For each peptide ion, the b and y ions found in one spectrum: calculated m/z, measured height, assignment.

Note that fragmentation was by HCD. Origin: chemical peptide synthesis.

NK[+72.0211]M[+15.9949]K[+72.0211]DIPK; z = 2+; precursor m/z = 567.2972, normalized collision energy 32
* 147.113; 237 y1+
* 244.166; 1000 y2+
* 315.166; 273 b2+
* 357.250; 84 y3+
* 389.176; 10 b5++
* 462.202; 74 b3+
* 494.244; 5 b7++
* 510.276; 93 y7++
* 662.318; 44 b4+
* 672.393; 119 y5+
* 777.345; 87 b5+
* 819.428; 230 y6+
* 987.482; 4 b7+
* 1019.544; 63 y7+

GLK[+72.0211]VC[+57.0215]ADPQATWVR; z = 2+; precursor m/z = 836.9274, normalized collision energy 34
* 171.113; 45 b2+
* 175.119; 134 y1+
* 274.187; 26 y2+
* 371.229; 537 b3+
* 408.700; 9 b7++
* 429.235; 9 y7++
* 460.267; 41 y3+
* 470.297; 39 b4+
* 561.314; 47 y4+
* 632.352; 41 y5+
* 760.410; 24 y6+
* 857.463; 1000 y7+
* 972.490; 113 y8+
* 1043.527; 120 y9+
* 1502.742; 11 y12+

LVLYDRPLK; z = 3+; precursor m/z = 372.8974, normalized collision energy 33
* 147.113; 327 y1+
* 213.160; 122 b2+
* 257.179; 14 y4++
* 260.197; 323 y2+
* 314.692; 13 y5++
* 357.250; 111 y3+
* 396.224; 70 y6++
* 452.766; 59 y7++
* 513.351; 217 y4+
* 628.378; 479 y5+
* 791.441; 1000 y6+
* 904.525; 118 y7+

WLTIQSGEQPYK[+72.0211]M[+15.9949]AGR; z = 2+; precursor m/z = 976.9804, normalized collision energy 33
* 175.119; 624 y1+
* 232.140; 144 y2+
* 300.171; 690 b2+
* 303.178; 193 y3+
* 401.218; 750 b3+
* 450.213; 140 y4+
* 650.329; 122 y5+
* 910.445; 1000 y7+
* 1038.504; 254 y8+
* 1140.568; 108 b10+
* 1167.546; 119 y9+
* 1224.568; 482 y10+
* 1311.600; 833 y11+
* 1439.658; 599 y12+
* 1552.742; 244 y13+
* 1653.790; 184 y14+

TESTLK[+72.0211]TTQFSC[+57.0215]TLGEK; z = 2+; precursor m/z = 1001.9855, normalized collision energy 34
* 147.113; 230 y1+
* 231.098; 1000 b2+
* 276.155; 82 y2+
* 318.130; 240 b3+
* 333.177; 627 y3+
* 419.177; 147 b4+
* 446.261; 399 y4+
* 532.261; 95 b5+
* 547.309; 341 y5+
* 732.377; 52 b6+

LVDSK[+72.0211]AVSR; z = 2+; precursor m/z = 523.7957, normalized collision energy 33
* 175.119; 371 y1+
* 213.160; 157 b2+
* 262.151; 81 y2+
* 328.187; 35 b3+
* 361.219; 45 y3+
* 415.219; 22 b4+
* 432.257; 391 y4+
* 632.373; 86 y5+
* 719.405; 254 y6+
* 834.432; 1000 y7+
* 872.472; 65 b8+
* 933.500; 184 y8+

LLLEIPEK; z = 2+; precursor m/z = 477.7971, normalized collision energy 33
* 147.113; 104 y1+
* 227.175; 205 b2+
* 276.155; 44 y2+
* 373.208; 1000 y3+
* 486.292; 185 y4+
* 615.335; 100 y5+
* 728.419; 334 y6+
* 841.503; 75 y7+

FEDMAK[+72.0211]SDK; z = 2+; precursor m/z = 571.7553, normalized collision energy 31
* 147.113; 1000 y1+
* 262.140; 117 y2+
* 277.118; 262 b2+
* 349.172; 148 y3+
* 376.186; 19 y6++
* 392.145; 209 b3+
* 498.703; 19 b8++
* 549.288; 141 y4+
* 594.223; 3 b5+
* 620.325; 228 y5+
* 751.365; 158 y6+
* 866.392; 719 y7+
* 995.435; 179 y8+

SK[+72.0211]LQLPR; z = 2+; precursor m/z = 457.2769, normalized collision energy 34
* 175.119; 152 y1+
* 272.172; 235 y2+
* 288.155; 322 b2+
* 385.256; 154 y3+
* 401.239; 80 b3+
* 413.761; 11 y6++
* 513.314; 394 y4+
* 529.298; 9 b4+
* 626.398; 1000 y5+
* 826.515; 29 y6+

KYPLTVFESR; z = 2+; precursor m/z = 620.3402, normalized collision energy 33
* 175.119; 110 y1+
* 262.151; 102 y2+
* 292.166; 72 b2+
* 391.194; 14 y3+
* 474.761; 113 y8++
* 538.262; 85 y4+
* 556.293; 10 y9++
* 637.330; 75 y5+
* 738.378; 342 y6+
* 851.462; 167 y7+
* 948.515; 1000 y8+
* 1111.578; 133 y9+